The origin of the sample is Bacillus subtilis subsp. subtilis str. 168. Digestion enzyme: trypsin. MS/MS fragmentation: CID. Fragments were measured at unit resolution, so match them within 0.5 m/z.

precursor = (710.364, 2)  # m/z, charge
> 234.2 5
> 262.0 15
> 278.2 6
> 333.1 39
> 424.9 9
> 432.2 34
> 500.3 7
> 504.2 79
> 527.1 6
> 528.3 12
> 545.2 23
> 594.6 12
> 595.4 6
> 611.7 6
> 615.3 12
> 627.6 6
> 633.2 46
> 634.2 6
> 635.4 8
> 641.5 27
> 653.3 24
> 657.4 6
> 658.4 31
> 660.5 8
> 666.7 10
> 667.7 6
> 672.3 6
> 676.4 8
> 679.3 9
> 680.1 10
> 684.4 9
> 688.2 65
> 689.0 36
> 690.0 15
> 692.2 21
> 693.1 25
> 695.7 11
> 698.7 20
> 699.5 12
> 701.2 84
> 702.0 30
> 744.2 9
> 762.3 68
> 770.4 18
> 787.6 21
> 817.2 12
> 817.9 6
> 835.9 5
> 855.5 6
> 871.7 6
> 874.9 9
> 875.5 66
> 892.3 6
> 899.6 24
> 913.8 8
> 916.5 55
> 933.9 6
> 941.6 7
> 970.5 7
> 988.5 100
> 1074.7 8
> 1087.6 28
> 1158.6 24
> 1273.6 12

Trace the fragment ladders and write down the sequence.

Precursor (2+) at m/z 710.364: neutral mass 1418.713 Da.

Series: y; read from: C-terminus; start: water plus a proton (19.018):
y2 278.2: +259.2 = a gap that could be C(+57.02) + V, or K/Q + M
y4 504.2: +226.0 = a gap that could be E + P, or L/I + L/I
y5 633.2: +129.0 = E
y6 762.3: +129.1 = E
y7 875.5: +113.2 = L/I
y8 988.5: +113.0 = L/I
y9 1087.6: +99.1 = V
y10 1158.6: +71.0 = A
Mass difference, last y ion to MH+: 261.1 = a gap that could be C(+57.02) + T, or F + N, or M(+15.99) + N

The b ions, taken from the N-terminus, build up from a proton (1.007):
b2 262.0: +261.0 = a gap that could be C(+57.02) + T, or F + N, or M(+15.99) + N
b3 333.1: +71.1 = A
b4 432.2: +99.1 = V
b5 545.2: +113.0 = L/I
b6 658.4: +113.2 = L/I
b8 916.5: +258.1 = a gap consistent with E + E
b? 1273.6: +357.1 = an unresolved gap
Final b -> MH+ less water: 128.1 = K/Q

From b 1273.6, y 278.2 and the neutral mass: 131.1 = M

Partial sequence: <gap 261.0>AVLLEE<gap 226.0>M(K/Q). Any L could be I.

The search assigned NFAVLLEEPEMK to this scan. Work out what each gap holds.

261.0: NF, 261.111 by calculation
226.0: PE, 226.095 by calculation
The peptide's calculated mass is 1418.712 Da.

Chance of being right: 99%
What each peak is: 234.2: a(2) | 262.0: b(2) | 278.2: y(2) | 333.1: b(3) | 432.2: b(4) | 504.2: y(4) | 528.3: b(5)-NH3 | 545.2: b(5) | 615.3: y(5)-H2O | 633.2: y(5) | 634.2: y(5) 13C | 653.3: y(11)++ | 658.4: b(6) | 701.2: precursor-H2O++ | 744.2: y(6)-H2O | 762.3: y(6) | 770.4: b(7)-NH3 | 875.5: y(7) | 916.5: b(8) | 970.5: y(8)-H2O | 988.5: y(8) | 1087.6: y(9) | 1158.6: y(10) | 1273.6: b(11)